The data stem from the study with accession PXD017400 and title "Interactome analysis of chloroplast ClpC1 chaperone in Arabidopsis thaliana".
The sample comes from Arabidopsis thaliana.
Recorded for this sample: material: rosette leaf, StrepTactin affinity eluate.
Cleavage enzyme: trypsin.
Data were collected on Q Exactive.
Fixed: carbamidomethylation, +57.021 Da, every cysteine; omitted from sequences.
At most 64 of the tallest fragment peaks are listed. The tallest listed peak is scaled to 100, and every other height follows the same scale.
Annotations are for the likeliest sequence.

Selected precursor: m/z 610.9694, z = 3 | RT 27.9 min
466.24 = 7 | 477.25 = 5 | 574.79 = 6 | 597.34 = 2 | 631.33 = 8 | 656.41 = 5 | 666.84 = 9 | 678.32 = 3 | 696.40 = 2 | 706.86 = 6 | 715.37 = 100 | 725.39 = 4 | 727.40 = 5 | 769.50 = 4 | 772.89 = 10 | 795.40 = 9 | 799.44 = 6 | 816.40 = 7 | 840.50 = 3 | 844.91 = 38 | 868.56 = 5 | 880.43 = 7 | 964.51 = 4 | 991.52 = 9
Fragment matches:
m/z 466.24: y4
m/z 678.32: y6
m/z 574.79: y9++
m/z 631.33: y10++
m/z 666.84: y11++
m/z 715.37: y12++
m/z 772.89: y13++
m/z 816.40: y14++
m/z 844.91: y15++
m/z 880.43: y16++
m/z 706.86: y12-NH3++
Best match: AAGSDPALWQRPDSFGR (99%)
Mods: none; Monoisotopic mass: 1829.8809 Da; Mass error: +3.0 ppm; Peptide ends: one end was not made by the enzyme; Order taken from the database: W9-R11, P12-D13, S14-R17